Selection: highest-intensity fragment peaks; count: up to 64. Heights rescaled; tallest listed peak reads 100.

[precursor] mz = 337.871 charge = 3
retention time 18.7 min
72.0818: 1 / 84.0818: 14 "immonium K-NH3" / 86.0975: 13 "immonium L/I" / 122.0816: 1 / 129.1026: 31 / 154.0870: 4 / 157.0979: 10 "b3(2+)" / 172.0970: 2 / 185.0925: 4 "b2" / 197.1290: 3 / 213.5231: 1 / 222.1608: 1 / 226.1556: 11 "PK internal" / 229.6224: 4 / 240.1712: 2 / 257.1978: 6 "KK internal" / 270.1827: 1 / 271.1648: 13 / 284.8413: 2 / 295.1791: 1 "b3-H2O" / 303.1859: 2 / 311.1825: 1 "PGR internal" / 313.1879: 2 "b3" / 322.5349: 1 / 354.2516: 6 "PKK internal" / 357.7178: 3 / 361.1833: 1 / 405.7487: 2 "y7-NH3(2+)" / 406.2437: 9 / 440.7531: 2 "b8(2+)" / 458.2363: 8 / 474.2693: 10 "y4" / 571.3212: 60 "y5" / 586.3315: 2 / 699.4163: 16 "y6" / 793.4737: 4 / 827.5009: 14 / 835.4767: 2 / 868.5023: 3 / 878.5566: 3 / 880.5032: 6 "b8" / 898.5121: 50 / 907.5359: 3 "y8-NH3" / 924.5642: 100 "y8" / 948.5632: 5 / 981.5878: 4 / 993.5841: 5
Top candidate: SPKKPGREI
Est. probability: 0.99
Runners-up: none found
Elemental formula: C44H78N14O13
Matched intensity: 59%
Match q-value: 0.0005
Protein match: Tubulin-specific chaperone E (TBCE, Q15813)

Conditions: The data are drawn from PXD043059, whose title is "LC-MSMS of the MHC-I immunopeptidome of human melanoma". Source organism: Homo sapiens. Experimental condition: extract: MHC class I immunoprecipitated peptides. The peptides were measured without protease digestion. Spectrometer: orbitrap.